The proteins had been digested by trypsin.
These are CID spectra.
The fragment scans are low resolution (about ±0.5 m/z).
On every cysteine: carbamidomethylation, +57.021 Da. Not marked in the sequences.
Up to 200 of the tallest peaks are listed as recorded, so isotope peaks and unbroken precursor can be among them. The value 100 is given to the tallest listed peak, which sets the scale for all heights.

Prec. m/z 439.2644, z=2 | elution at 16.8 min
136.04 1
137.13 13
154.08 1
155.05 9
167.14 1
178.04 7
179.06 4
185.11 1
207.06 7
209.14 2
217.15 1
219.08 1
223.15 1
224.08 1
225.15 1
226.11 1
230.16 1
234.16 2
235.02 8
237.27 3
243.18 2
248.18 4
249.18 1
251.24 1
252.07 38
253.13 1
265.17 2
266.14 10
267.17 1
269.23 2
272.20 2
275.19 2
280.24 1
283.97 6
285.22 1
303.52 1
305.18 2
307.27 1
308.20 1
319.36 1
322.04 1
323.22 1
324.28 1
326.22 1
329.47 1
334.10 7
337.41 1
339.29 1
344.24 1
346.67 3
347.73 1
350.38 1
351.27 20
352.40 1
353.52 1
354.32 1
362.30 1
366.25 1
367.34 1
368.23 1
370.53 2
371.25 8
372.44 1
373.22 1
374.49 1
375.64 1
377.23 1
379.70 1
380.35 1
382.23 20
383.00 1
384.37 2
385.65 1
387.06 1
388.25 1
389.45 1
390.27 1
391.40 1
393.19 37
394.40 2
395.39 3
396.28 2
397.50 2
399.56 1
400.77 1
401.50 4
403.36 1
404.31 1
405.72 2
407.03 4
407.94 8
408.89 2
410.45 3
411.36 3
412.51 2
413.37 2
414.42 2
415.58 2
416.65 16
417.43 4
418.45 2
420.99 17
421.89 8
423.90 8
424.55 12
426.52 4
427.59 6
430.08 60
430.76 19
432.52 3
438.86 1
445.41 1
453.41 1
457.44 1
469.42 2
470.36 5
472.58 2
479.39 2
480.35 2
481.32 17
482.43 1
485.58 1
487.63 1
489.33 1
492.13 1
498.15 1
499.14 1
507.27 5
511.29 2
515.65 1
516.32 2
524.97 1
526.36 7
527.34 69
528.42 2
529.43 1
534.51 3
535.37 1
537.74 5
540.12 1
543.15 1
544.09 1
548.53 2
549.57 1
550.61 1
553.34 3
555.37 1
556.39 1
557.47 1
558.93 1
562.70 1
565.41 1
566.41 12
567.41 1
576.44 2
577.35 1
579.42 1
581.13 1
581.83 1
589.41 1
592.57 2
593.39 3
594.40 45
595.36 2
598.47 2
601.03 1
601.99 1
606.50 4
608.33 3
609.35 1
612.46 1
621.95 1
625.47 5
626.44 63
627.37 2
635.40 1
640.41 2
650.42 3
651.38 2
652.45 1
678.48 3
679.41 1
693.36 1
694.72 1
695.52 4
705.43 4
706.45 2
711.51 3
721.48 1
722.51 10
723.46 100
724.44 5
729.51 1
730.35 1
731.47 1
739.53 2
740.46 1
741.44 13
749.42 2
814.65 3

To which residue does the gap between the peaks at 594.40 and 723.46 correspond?
The gap is 129.06, which matches glutamate (E), residue mass 129.04.

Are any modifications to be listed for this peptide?
Yes, report a heavy SILAC label on R1 and a heavy SILAC label on K7.

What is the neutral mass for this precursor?
The expression (m/z − 1.00728) × 2 evaluates to 876.514 Da.

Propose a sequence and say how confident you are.
R(+10)ISNLEK(+8)
Confidence in the match: 99%
Not ruled out: n/a

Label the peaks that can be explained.
137.13 = y(1)-18, 155.05 = y(1), 252.07 = a(2), 266.14 = y(2)-18, 430.08 = precursor-18^2, 481.32 = b(4), 482.43 = b(4)+i, 566.41 = a(5), 576.44 = b(5)-18, 577.35 = b(5)-18+i, 594.40 = b(5), 595.36 = b(5)+i, 598.47 = y(5), 705.43 = b(6)-18, 706.45 = b(6)-18+i, 711.51 = y(6), 723.46 = b(6), 724.44 = b(6)+i

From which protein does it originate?
Cell cycle protein GpsB (gpsB, A6QGZ6), residues 103 to 109.

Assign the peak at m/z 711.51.
The identity of the m/z 711.51 peak is y(6): the last 6 residues (ISNLEK), charge 1+.

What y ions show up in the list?
y1, y5 and y6.